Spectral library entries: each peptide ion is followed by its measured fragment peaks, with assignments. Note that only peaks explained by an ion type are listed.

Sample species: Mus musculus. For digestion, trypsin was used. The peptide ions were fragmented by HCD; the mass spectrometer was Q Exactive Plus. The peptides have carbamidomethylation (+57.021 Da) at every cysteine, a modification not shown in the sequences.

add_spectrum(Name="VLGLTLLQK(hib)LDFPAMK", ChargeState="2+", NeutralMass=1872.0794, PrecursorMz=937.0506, mz_values=[120.081, 129.103, 130.087, 143.118, 147.113, 169.098, 171.112, 185.165, 187.144, 197.129, 213.160, 215.140, 242.150, 254.151, 270.182, 272.161, 278.154, 284.197, 300.139, 328.224, 343.199, 349.190, 385.245, 428.233, 431.195, 443.252, 446.244, 466.303, 484.315, 571.307, 579.390, 593.313, 597.401, 708.341, 821.424, 1035.556, 1145.599, 1146.594, 1163.616, 1276.699, 1389.791], intensity_values=[4, 6, 5, 6, 9, 14, 6, 39, 15, 5, 35, 16, 4, 19, 57, 17, 23, 7, 10, 8, 8, 10, 16, 5, 4, 11, 100, 14, 11, 5, 8, 43, 7, 22, 22, 22, 5, 15, 15, 19, 8], assignment=["immonium F", "y1-H2O", "y1-NH3", "int(LG-CO)", "y1", "int(PA)", "int(LG)", "a2", "int(LT-CO)", "int(LT-H2O)", "b2", "int(LT)", "int(LQ)", "int(GLT-H2O)", "b3", "int(GLT)", "y2", "int(LGL)", "int(PAM)", "int(K(hib)L)", "int(QK(hib))", "y3", "int(LGLT)", "y4-H2O", "int(DFPA)", "int(K(hib)LD)", "y4", "b5-H2O", "b5", "int(QK(hib)LD)", "b6-H2O", "y5", "b6", "y6", "y7", "y8", "y9-H2O", "y9-NH3", "y9", "y10", "y11"])
Confidence in the match: very likely